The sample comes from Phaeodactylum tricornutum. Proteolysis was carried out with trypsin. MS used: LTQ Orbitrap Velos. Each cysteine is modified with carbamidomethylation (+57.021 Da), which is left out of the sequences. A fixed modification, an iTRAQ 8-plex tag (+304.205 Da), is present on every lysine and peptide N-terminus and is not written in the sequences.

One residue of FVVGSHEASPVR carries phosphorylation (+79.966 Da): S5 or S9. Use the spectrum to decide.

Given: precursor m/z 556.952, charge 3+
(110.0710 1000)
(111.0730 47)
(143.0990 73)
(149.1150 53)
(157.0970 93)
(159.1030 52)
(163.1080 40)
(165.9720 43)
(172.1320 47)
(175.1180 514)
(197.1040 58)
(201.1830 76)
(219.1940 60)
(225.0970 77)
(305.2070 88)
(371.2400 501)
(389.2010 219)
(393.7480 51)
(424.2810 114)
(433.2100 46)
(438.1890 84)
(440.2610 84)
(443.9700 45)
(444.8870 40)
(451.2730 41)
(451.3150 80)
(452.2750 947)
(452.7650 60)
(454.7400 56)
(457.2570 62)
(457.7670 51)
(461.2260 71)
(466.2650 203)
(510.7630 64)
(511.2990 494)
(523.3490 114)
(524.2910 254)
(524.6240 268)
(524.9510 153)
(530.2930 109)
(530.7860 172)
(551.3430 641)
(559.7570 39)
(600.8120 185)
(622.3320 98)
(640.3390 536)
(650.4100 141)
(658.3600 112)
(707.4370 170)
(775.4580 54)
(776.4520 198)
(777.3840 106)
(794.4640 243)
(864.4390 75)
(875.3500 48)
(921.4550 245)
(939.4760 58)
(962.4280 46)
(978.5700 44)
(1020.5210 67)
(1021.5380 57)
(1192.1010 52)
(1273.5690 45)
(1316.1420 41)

Result: site S9, FVVGSHEAS[Phospho]PVR. Fits S9, not S5: b_6++ at 466.2650, b_7++ at 530.7860 and b_5 at 794.4640.

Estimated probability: 99%
Fragment annotation:
175.12 → y_1
371.24 → y_3
438.19 → y_7++
559.76 → y_10++
452.28 → b_1
551.34 → b_2
650.41 → b_3
707.44 → b_4
794.46 → b_5
466.27 → b_6++
530.79 → b_7++
440.26 → y_4-H3PO4
511.30 → y_5-H3PO4
640.34 → y_6-H3PO4
777.38 → y_7-H3PO4
389.20 → y_7-H3PO4++
864.44 → y_8-H3PO4
921.46 → y_9-H3PO4
461.23 → y_9-H3PO4++
1020.52 → y_10-H3PO4
510.76 → y_10-H3PO4++
776.45 → b_5-H2O
457.26 → b_6-H2O++
600.81 → b_9-H3PO4++
424.28 → a_1
523.35 → a_2
524.29 → parent-H3PO4+++
157.10 → internal VG
197.10 → internal SH-CO
225.10 → internal SH
110.07 → imm(H)
111.07 → imm(H) iso1
524.62 → parent-H3PO4+++ iso1